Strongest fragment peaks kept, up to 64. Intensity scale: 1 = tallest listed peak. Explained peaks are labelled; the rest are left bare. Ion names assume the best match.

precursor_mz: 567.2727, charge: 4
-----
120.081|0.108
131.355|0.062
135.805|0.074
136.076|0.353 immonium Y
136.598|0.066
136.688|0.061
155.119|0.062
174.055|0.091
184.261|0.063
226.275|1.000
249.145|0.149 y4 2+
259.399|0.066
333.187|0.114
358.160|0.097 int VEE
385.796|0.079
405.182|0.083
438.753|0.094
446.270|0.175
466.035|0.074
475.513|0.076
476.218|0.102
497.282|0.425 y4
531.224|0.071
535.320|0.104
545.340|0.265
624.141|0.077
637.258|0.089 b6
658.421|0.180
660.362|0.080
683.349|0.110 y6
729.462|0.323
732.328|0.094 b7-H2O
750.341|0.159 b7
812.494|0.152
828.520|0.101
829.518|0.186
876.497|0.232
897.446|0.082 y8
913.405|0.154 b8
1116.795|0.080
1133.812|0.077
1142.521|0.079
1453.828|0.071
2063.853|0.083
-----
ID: HPDAESLYVEEVDVGEPQPR, 90%
Theoretical neutral mass: 2265.0550 Da
Precursor error: +3.0 ppm
Backbone bonds with an ion: 6 of 19
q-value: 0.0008
Protein: methionine--tRNA ligase (CHLRE_02g087950v5, A0A2K3E124)
Protein positions: 830-849
Precursor neutral mass: 2265.062 Da

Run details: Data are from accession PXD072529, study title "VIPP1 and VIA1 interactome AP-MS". The study covers Synechocystis sp. PCC 6803 and Chlamydomonas reinhardtii. The digestion used trypsin. Fragmentation technique: HCD.